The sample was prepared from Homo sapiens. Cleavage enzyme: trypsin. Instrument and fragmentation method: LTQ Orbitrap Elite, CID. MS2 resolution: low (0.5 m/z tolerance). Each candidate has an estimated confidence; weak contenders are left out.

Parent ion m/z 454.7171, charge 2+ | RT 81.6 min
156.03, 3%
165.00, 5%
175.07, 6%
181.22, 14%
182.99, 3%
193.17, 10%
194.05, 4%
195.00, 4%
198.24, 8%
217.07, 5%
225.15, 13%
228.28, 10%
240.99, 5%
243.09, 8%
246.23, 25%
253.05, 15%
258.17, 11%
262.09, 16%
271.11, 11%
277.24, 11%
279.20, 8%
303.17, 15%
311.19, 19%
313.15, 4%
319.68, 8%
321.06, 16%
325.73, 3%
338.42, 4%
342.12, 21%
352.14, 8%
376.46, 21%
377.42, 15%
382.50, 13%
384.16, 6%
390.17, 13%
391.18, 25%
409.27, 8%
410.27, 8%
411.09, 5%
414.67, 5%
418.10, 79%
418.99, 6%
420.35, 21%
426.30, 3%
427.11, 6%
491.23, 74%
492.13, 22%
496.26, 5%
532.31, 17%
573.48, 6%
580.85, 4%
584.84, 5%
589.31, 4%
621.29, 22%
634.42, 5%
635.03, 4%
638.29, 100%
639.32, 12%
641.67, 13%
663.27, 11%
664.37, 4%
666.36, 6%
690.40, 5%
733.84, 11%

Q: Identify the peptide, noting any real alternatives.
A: (fo)-EIFNMAR
Posterior probability: 85%

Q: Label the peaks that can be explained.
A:
y(1)+ 175.07
a(2)+ 243.09
y(2)+ 246.23
b(2)-H2O+ 253.05
b(2)+ 271.11
y(6)++ 376.46
a(3)+ 390.17
b(3)+ 418.10
b(3)+ isotope 418.99
y(4)+ 491.23
y(4)+ isotope 492.13
b(4)+ 532.31
y(5)-NH3+ 621.29
y(5)+ 638.29
y(5)+ isotope 639.32
b(5)+ 663.27
b(5)+ isotope 664.37